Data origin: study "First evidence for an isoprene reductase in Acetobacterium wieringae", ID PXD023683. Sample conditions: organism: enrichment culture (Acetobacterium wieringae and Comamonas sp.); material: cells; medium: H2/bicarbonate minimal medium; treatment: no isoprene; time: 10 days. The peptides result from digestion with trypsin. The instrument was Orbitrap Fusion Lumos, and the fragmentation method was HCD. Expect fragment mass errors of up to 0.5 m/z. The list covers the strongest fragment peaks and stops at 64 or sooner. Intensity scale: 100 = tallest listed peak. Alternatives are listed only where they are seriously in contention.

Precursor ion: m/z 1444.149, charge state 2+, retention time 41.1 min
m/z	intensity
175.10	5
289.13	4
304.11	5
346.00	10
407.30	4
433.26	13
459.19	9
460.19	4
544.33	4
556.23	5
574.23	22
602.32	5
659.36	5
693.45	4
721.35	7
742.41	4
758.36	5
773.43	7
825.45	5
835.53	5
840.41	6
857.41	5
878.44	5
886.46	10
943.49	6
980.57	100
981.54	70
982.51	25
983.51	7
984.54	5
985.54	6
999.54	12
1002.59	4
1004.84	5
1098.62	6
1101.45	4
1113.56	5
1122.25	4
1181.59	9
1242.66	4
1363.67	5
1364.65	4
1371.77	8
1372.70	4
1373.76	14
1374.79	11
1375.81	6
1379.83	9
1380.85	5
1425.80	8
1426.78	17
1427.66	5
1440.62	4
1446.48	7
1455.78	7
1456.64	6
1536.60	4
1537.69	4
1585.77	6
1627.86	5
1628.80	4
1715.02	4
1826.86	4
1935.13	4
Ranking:
* GDMPASEEEVQETIEEGIGINN[Deamidated]GWGPK, 85%
Calculated mass: 2886.2865 Da
Share of listed intensity explained: 11%
Bond coverage: 10 of 26
Observed mass: 2886.283 Da
Stretches of unproven order: G1-M3, P4-E12, T13-I14, G17-I18, G23-K27
Explained peaks:
| m/z | ion |
|---|---|
| 304.11 | b3 |
| 544.33 | y5 |
| 659.36 | y6 |
| 773.43 | y7 |
| 886.46 | y8 |
| 943.49 | y9 |
| 1113.56 | y11 |
| 1242.66 | y12 |
| 1371.77 | y13 |
| 1372.70 | y13 13C |
| 1585.77 | y15 |